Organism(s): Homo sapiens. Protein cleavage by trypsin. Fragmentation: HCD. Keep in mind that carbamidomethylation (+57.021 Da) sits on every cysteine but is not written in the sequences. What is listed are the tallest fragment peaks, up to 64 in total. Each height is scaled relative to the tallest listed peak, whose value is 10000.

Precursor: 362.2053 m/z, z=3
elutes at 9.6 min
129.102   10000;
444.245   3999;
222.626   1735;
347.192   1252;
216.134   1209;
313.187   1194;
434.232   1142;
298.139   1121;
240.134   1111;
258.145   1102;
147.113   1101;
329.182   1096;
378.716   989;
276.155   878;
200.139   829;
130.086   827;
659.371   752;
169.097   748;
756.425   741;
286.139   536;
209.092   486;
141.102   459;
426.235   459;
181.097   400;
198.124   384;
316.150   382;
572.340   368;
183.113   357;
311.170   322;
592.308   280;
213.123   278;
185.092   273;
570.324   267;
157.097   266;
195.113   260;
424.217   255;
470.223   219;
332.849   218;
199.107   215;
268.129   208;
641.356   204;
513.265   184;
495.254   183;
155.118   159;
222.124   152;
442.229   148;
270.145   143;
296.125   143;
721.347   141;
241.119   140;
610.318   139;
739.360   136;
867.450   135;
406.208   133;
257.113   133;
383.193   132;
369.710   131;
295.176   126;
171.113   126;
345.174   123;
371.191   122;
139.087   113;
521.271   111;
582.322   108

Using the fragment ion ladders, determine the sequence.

The precursor m/z of 362.2053 at charge 3+ translates to a neutral mass of 1083.594 Da.

Take water plus a proton (19.018) as the start and read the y series from the C-terminus:
y1 147.113: +128.095 = K
y2 276.155: +129.042 = E
y3 347.192: +71.037 = A
y4 444.245: +97.053 = P
y5 572.340: +128.095 = K
y6 659.371: +87.031 = S
y7 756.425: +97.054 = P
Interval from the last y ion to the full peptide (MH+): 328.18 = a gap that this step does not resolve

In the b series, reading runs from the N-terminus and begins at a proton (1.007):
b2 200.139: +199.132 = possibly A + K (order not shown)
b3 329.182: +129.043 = E
b4 426.235: +97.053 = P
b5 513.265: +87.030 = S
b6 641.356: +128.091 = K

That gives {199.132}EPSKPAEK; these steps do not settle the rest.

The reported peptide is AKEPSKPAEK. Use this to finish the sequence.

199.132 = AK (calculated 199.132)
Calculated mass 1083.592 Da; observed 1083.594 Da.

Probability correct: 99%
Ions assigned: {"y1-H2O+": 129.102, "y4+": 444.245, "y4++": 222.626, "y3+": 347.192, "int(SK)": 216.134, "int(PSK)": 313.187, "y8-H2O++": 434.232, "int(PAE)": 298.139, "y2-H2O+": 258.145, "y1+": 147.113, "b3+": 329.182, "y7++": 378.716, "y2+": 276.155, "b2+": 200.139, "y1-NH3+": 130.086, "y6+": 659.371, "int(PA)": 169.097, "y7+": 756.425, "int(PA-CO)": 141.102, "b4+": 426.235, "int(SK-H2O)": 198.124, "y5+": 572.340, "b2-NH3+": 183.113, "b3-H2O+": 311.170, "int(PS)": 185.092, "int(PS-CO)": 157.097, "b6+": 641.356, "b5+": 513.265, "b5-H2O+": 495.254, "int(KEPS)": 442.229, "int(PSKPAE)": 610.318, "y8-H2O+": 867.450, "b7++": 369.710, "int(PSK-H2O)": 295.176}